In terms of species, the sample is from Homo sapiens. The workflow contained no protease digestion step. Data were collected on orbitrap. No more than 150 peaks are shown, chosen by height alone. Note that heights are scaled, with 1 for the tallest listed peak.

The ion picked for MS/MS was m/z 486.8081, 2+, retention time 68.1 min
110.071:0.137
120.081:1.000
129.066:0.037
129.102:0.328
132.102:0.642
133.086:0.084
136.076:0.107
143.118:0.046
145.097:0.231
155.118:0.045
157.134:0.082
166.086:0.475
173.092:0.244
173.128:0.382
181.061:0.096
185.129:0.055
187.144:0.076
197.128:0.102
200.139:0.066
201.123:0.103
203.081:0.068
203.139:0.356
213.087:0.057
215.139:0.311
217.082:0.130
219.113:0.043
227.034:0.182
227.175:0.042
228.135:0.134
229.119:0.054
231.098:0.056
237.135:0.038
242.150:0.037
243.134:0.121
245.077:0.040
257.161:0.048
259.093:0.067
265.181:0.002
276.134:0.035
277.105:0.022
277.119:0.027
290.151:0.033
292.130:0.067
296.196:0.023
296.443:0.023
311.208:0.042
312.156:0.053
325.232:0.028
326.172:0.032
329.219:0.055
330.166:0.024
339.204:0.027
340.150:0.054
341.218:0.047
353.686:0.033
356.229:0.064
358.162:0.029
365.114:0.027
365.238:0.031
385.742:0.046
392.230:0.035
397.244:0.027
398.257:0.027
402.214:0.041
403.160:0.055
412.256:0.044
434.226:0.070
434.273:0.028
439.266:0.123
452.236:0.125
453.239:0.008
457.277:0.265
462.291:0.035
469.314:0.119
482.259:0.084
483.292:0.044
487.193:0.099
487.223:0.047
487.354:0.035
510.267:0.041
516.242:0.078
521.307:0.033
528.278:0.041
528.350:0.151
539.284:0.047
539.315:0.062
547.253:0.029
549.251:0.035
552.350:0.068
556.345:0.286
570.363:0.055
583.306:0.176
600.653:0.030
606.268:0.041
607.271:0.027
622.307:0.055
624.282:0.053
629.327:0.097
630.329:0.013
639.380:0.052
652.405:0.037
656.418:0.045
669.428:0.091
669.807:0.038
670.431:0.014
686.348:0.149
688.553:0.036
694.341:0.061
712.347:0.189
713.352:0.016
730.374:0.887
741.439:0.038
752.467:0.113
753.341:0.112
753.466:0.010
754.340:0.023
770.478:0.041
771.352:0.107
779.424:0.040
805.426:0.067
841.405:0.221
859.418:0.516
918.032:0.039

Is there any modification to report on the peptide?
No, nothing to report.

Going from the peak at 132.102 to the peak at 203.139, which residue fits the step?
It works out to 71.037, which fits alanine (A) (residue mass 71.037).

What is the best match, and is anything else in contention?
SLKQVLTAL
Confidence in the match: 0.99
Alternatives: none

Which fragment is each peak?
132.102 y1; 173.128 a2; 185.129 y2-H2O; 201.123 b2; 203.139 y2; 311.208 b3-H2O; 329.219 b3; 341.218 int QVL; 356.229 int KQV; 385.742 b7(2+); 412.256 b8-H2O(2+); 439.266 b4-H2O; 457.277 b4; 469.314 int LKQV; 528.350 a5; 539.315 b5-NH3; 556.345 b5; 652.405 b6-NH3; 669.428 b6; 670.431 b6 isotope; 752.467 b7-H2O; 753.466 b7-H2O isotope; 770.478 b7